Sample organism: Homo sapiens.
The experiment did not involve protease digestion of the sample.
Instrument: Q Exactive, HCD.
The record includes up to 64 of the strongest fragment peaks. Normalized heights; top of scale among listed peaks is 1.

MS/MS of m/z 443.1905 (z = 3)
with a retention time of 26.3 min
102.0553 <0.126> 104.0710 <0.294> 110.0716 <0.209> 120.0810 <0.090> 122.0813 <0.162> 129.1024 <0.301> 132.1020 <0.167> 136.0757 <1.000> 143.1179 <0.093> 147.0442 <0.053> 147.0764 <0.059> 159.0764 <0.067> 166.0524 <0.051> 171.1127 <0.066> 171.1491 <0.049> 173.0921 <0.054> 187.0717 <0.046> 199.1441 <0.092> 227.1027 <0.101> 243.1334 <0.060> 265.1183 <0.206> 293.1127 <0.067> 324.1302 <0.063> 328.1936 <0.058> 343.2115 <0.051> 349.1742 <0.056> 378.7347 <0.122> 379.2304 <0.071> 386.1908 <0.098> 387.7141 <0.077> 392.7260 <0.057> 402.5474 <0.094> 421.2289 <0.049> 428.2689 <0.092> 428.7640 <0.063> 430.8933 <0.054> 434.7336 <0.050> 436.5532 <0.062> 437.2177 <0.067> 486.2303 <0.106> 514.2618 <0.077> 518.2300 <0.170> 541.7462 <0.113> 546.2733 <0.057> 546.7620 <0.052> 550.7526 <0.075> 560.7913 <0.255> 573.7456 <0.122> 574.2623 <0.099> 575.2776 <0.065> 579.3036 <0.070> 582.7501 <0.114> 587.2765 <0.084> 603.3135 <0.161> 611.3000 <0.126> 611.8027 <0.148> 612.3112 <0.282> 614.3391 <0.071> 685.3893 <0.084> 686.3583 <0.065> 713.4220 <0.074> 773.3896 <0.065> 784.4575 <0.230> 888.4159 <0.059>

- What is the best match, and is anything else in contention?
  YEM[+15.9949]DSSSRSHL 99%

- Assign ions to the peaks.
  - y1, 132.1020
- y6, 686.3583
- y7, 773.3896
- y8, 888.4159
- y9^2+, 518.2300
- y10^2+, 582.7501
- b2, 293.1127
- y9-CH4SO^2+, 486.2303
- y10-CH4SO^2+, 550.7526
- y10-H2O^2+, 573.7456
- a2, 265.1183
- imm E, 102.0553
- imm H, 110.0716
- imm Y, 136.0757

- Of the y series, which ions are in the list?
  y1, y6, y7, y8, y9 and y10.

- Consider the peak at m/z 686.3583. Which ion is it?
  Assignment for m/z 686.3583: y6, i.e. the last 6 residues (SSRSHL), charge 1+.

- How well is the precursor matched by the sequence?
  Theoretical m/z = 443.1910, thus error = -1.0 ppm.